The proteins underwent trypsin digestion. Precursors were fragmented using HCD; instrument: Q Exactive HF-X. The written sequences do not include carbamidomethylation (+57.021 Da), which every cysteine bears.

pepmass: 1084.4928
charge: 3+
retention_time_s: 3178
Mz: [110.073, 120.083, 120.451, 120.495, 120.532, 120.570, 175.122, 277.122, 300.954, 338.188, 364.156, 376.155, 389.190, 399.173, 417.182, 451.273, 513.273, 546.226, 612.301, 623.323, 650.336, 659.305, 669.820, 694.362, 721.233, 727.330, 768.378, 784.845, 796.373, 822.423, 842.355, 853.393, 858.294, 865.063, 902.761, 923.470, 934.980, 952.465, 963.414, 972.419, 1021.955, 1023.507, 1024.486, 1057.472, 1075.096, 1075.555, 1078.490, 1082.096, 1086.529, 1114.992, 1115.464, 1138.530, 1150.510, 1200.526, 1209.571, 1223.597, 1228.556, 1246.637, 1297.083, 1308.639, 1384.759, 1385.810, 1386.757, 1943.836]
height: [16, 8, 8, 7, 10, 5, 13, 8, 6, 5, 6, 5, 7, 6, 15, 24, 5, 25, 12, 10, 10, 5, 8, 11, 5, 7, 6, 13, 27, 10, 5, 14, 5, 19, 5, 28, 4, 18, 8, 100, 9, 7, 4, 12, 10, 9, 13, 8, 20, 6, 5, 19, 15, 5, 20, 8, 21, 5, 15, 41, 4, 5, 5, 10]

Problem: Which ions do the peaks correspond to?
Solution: 175.122 is y1; 338.188 is y2; 451.273 is y3; 623.323 is y5; 694.362 is y6; 822.423 is y7; 923.470 is y8; 1086.529 is y9; 1223.597 is y10; 612.301 is y10++; 669.820 is y11++; 727.330 is y12++; 784.845 is y13++; 842.355 is y14++; 1943.836 is y16; 972.419 is y16++; 1021.955 is y17++; 1057.472 is y18++; 1114.992 is y19++; 1150.510 is y20++; 1228.556 is y22++; 1297.083 is y23++; 417.182 is b4; 546.226 is b5; 659.305 is b6; 796.373 is b7; 853.393 is b8; 952.465 is b9; 1023.507 is b10; 1138.530 is b11; 1209.571 is b12; 1308.639 is b13; 963.414 is y16-H2O++; 399.173 is b4-H2O; 389.190 is a4; 768.378 is a7; 1078.490 is parent-H2O+++; 277.122 is internal FE; 364.156 is internal SFE; 376.155 is internal PYD; 110.073 is imm H; 120.083 is imm F

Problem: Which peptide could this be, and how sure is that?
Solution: [-17.0265]-QASFEIHGVADAVPYDDDDHYTQAGDLYR
Certainty: secure
Next best: -

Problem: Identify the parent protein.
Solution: Catalase (CKN69_04550, A0A7Z8G4P5, Carnobacterium divergens), residues 404 to 432 (shared; other genes: 1).

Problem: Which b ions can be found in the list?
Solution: b4, b5, b6, b7, b8, b9, b10, b11, b12 and b13.